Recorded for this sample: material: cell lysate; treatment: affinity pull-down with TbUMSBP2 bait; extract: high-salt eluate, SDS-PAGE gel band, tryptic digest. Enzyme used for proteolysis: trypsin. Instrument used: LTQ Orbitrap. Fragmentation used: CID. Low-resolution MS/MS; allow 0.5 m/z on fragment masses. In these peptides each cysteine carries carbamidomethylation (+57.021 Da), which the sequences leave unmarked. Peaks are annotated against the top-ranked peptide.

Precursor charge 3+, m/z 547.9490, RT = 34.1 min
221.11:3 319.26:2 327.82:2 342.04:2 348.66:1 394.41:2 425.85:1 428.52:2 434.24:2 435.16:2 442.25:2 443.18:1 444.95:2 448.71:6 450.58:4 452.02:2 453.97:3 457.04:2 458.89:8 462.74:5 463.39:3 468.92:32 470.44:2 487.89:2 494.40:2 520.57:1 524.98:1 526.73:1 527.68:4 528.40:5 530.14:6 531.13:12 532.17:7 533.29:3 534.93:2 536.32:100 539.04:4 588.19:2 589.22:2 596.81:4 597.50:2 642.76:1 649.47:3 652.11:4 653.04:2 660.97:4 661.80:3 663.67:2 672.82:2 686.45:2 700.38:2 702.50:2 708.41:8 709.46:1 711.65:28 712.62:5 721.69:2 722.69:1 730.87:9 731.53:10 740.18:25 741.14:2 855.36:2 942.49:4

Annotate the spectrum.
b2 221.11; b7 2+ 394.41; y12-H2O 3+ 468.92; y10 2+ 596.81; y11 2+ 660.97; y6 708.41; y6 13C 709.46; y12 2+ 711.65; y13-H2O 2+ 730.87; y13 2+ 740.18; y8 942.49

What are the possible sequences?
YGTQLHSFFLEATK
Posterior probability: 99%

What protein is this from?
Trypanothione synthetase, putative (30M24.395, Q586P2), residues 273 to 286.

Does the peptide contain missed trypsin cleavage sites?
No missed cleavages.

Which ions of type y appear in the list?
y6, y8, y10, y11, y12 and y13.